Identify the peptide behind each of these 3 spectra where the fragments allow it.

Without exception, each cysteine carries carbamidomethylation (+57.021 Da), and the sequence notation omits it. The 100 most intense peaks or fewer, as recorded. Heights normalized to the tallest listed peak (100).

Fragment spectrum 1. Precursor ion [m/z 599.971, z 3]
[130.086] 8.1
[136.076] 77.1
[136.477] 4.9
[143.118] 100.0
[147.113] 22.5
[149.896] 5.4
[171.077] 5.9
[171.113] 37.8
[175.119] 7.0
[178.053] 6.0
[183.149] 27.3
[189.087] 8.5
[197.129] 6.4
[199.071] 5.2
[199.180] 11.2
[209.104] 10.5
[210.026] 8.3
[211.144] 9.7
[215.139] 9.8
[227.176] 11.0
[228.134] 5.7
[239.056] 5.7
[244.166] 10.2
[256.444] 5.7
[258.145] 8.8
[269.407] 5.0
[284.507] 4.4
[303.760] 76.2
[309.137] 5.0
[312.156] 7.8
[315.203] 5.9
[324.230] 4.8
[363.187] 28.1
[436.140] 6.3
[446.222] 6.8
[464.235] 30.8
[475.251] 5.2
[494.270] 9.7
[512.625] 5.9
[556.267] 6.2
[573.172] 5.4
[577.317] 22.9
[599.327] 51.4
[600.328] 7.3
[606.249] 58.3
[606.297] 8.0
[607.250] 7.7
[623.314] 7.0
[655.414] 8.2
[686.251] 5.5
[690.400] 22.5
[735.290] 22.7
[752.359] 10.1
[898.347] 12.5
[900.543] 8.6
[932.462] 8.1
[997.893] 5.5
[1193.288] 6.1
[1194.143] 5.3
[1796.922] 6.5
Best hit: GLEPGQEYPILLTSEK plus an aluminium ion in place of three protons (+23.958 Da), site not determined (0.90)
Explained peaks: 130.086 (y(1)-NH3), 136.076 (immonium Y), 143.118 (a(2)), 147.113 (y(1)), 171.077 (internal-TS-H2O), 171.113 (b(2)), 183.149 (internal-PI-CO), 189.087 (internal-TS), 197.129 (internal-LT-H2O), 199.180 (internal-IL-CO), 211.144 (internal-PI), 215.139 (internal-LT), 227.176 (internal-IL), 258.145 (y(2)-H2O), 324.230 (internal-PIL), 363.187 (y(3)), 436.140 (internal-E[+23.9581]PGQ), 446.222 (y(4)-H2O), 464.235 (y(4)), 577.317 (y(5)), 606.249 (b(6)), 607.250 (b(6) iso1), 690.400 (y(6)), 735.290 (b(7)), 898.347 (b(8)), 900.543 (y(8))

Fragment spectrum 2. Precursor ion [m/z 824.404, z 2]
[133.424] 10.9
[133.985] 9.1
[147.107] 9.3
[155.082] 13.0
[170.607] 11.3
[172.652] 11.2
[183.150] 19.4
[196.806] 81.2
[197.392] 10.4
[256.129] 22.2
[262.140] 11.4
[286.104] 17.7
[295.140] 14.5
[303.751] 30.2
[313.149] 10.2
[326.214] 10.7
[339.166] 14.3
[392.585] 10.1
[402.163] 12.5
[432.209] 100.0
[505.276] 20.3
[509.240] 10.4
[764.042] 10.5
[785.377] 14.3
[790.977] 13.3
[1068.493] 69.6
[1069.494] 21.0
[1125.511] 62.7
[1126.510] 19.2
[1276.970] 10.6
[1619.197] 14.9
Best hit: GPTGPIGP[+15.9949]P[+15.9949]GPAGQP[+15.9949]GDK (0.35)
Explained peaks: 155.082 (b(2)), 256.129 (b(3)), 262.140 (y(2)), 286.104 (internal-P[+15.9949]GD), 295.140 (b(4)-H2O), 313.149 (b(4)), 339.166 (internal-P[+15.9949]GPA), 432.209 (y(4)), 505.276 (b(6)-H2O), 785.377 (y(8)), 1068.493 (y(11)), 1069.494 (y(11) iso1), 1125.511 (y(12)), 1126.510 (y(12) iso1)

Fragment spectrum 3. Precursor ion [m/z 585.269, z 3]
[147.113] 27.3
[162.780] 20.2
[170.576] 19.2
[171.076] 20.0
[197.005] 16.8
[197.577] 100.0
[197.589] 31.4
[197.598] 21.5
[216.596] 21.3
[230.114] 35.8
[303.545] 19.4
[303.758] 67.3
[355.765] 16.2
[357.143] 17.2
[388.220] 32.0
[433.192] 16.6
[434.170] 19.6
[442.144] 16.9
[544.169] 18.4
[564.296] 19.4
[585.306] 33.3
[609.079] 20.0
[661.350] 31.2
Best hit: TQEVVCTNCPTGTTGK selected as M+1 (0.85)
Elemental formula: C69H117N21O28S2
Intensity explained: 23%
Backbone bonds with an ion: 4 of 15
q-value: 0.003
Explained peaks: 147.113 (y(1)), 230.114 (b(2)), 388.220 (y(4)-H2O), 564.296 (y(6)), 661.350 (y(7))

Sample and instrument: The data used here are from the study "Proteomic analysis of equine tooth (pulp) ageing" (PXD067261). organism=Equus caballus. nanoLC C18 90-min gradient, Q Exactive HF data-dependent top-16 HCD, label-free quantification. The peptides come from proteins digested with trypsin. Instrument: Q Exactive HF.